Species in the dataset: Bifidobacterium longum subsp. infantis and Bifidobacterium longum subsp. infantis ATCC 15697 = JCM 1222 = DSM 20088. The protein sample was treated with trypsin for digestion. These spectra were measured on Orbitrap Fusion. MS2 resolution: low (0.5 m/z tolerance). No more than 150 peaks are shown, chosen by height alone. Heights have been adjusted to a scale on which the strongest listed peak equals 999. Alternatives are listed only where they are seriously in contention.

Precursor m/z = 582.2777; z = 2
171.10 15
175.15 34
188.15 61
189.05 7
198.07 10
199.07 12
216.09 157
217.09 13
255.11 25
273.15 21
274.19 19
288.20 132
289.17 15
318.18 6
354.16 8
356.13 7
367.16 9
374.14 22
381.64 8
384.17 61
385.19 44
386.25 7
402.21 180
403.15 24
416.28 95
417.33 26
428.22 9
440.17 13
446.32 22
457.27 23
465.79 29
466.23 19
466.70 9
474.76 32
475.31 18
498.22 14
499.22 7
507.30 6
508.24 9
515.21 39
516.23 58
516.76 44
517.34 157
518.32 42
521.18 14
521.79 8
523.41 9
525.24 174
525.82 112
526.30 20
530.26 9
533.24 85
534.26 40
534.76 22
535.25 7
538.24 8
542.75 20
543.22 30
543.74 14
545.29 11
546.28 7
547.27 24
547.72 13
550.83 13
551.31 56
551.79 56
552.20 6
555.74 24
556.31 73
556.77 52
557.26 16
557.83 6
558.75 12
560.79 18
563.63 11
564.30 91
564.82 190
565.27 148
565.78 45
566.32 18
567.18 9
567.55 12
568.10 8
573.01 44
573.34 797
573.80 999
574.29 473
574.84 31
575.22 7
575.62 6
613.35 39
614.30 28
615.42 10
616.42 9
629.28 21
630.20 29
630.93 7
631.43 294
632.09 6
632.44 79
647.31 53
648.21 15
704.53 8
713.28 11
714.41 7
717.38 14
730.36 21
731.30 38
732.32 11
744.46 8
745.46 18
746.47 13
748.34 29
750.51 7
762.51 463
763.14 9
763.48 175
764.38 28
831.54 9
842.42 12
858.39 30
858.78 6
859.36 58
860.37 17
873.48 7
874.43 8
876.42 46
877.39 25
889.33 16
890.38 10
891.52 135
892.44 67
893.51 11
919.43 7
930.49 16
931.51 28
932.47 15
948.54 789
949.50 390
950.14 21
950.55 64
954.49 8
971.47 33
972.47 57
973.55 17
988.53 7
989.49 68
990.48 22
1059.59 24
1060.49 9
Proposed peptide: NTGEMNTQLR [almost certain]
Modified residues: none; Formula: C45H78N16O18S; Calculated mass: 1162.5401 Da; Mass error: +0.7 ppm; Matched intensity: 57%; Bonds covered: 9 of 9; Source protein: Aminopeptidase (Blon_0356, B7GMX4); Measured neutral mass: 1162.541 Da
Annotation:
| m/z | ion |
|---|---|
| 573.34 | precursor-H2O++ |
| 948.54 | y8+ |
| 762.51 | y6+ |
| 949.50 | y8+ isotope |
| 631.43 | y5+ |
| 402.21 | b4+ |
| 525.24 | y9++ |
| 517.34 | y4+ |
| 216.09 | b2+ |
| 891.52 | y7+ |
| 288.20 | y2+ |
| 416.28 | y3+ |
| 533.24 | b5+ |
| 989.49 | b9+ |
| 892.44 | y7+ isotope |
| 384.17 | b4-H2O+ |
| 188.15 | a2+ |
| 516.23 | b5-NH3+ |
| 859.36 | b8-NH3+ |
| 972.47 | b9-NH3+ |
| 647.31 | b6+ |
| 876.42 | b8+ |
| 518.32 | y4+ isotope |
| 534.26 | b5+ isotope |
| 515.21 | b5-H2O+ |
| 613.35 | y5-H2O+ |
| 731.30 | b7-NH3+ |
| 175.15 | y1+ |
| 971.47 | b9-H2O+ |
| 474.76 | y8++ |
| 858.39 | b8-H2O+ |
| 630.20 | b6-NH3+ |
| 748.34 | b7+ |
| 931.51 | y8-NH3+ |
| 417.33 | y3+ isotope |
| 877.39 | b8+ isotope |
| 255.11 | b3-H2O+ |
| 403.15 | b4+ isotope |
| 374.14 | a4+ |
| 990.48 | b9+ isotope |
| 273.15 | b3+ |
| 730.36 | b7-H2O+ |
| 629.28 | b6-H2O+ |
| 860.37 | b8-NH3+ isotope |
| 973.55 | b9-NH3+ isotope |
| 648.21 | b6+ isotope |
| 932.47 | y8-NH3+ isotope |
| 732.32 | b7-NH3+ isotope |